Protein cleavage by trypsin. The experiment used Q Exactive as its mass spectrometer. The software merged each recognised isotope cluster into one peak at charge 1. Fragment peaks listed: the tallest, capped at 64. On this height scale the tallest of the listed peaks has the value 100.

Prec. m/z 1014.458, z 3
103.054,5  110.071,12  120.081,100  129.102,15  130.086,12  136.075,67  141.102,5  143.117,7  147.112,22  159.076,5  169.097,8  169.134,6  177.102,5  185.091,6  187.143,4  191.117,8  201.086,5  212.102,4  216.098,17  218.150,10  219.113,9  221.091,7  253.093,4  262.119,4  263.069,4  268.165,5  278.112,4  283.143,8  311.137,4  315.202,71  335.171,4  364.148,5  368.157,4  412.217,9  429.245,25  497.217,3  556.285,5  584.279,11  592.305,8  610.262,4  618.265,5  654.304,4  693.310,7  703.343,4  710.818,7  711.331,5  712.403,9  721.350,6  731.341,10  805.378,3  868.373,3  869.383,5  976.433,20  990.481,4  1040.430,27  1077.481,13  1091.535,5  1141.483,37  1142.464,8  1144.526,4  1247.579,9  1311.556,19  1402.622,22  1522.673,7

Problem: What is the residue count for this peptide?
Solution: The peptide is 28 residues long.

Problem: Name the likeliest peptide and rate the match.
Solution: FAIDHFGTTTNTGGFYGLTGDM(ox)EYNPAK
Match probability: 99%
Alternatives: -

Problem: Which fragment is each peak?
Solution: 147.11 y1, 218.15 y2, 315.20 y3, 429.25 y4, 592.31 y5, 721.35 y6, 868.37 y7, 1040.43 y9, 1141.48 y10, 219.11 b2, 584.28 b5, 731.34 b6, 990.48 b9, 710.82 b14 2+, 129.10 y1-H2O, 130.09 y1-NH3, 412.22 y4-NH3, 703.34 y6-H2O, 976.43 y9-CH4SO, 1077.48 y10-CH4SO, 1247.58 y12-CH4SO, 1402.62 b14-H2O, 191.12 a2, 556.29 a5, 141.10 internal PA-CO, 159.08 internal GT, 169.10 internal PA, 212.10 internal NP, 216.10 internal TN, 221.09 internal YG, 253.09 internal DH, 262.12 internal GGF, 263.07 internal DM(ox), 278.11 internal YN, 283.14 internal FY-CO, 311.14 internal FY, 368.16 internal GFY, 110.07 imm. H, 120.08 imm. F, 136.08 imm. Y

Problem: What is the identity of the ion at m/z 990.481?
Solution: Assignment for m/z 990.481: b9, i.e. the first 9 residues (FAIDHFGTT), charge 1+.

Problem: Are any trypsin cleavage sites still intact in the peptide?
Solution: No, none.

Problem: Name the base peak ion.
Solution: The ion observed at m/z 120.081 is imm. F. It represents the immonium ion of phenylalanine.